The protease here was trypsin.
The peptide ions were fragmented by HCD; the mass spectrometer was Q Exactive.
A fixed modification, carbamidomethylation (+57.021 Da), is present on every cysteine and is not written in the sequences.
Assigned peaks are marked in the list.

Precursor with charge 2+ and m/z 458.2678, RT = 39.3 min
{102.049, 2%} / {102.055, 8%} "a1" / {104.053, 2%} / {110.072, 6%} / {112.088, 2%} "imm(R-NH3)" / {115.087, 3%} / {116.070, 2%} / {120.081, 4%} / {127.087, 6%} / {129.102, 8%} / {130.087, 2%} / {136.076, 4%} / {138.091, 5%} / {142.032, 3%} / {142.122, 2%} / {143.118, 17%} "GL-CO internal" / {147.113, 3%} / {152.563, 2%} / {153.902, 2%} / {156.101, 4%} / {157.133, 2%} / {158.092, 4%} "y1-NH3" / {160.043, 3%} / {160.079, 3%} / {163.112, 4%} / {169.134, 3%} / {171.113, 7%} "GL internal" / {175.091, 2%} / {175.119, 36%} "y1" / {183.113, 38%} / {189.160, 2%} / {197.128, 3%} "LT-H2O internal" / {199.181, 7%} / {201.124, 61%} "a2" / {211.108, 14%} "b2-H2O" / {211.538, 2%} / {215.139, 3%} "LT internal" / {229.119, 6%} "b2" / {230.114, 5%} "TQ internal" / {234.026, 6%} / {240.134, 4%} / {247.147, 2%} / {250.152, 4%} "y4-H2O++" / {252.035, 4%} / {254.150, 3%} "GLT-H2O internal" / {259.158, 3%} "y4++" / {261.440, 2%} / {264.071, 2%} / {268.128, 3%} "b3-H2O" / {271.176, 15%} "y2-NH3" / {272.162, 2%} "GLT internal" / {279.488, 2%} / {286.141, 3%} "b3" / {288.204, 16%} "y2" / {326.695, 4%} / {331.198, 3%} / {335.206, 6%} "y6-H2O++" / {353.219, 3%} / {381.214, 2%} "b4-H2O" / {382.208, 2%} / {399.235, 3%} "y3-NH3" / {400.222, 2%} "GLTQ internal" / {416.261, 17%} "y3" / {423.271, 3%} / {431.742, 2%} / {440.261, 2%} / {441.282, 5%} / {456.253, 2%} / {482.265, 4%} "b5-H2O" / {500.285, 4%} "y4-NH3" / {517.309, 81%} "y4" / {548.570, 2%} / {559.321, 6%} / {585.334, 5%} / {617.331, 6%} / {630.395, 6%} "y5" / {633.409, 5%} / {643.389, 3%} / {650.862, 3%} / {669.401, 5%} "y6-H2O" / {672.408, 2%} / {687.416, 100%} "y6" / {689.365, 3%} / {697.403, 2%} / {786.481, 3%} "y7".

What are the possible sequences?
EVGLTQLR - 99%

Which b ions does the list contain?
b2 and b3.

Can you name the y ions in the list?
y1, y2, y3, y4, y5, y6 and y7.

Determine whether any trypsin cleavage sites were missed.
Missed sites: 0.

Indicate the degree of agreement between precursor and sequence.
Calc. m/z 458.2665, error +2.7 ppm.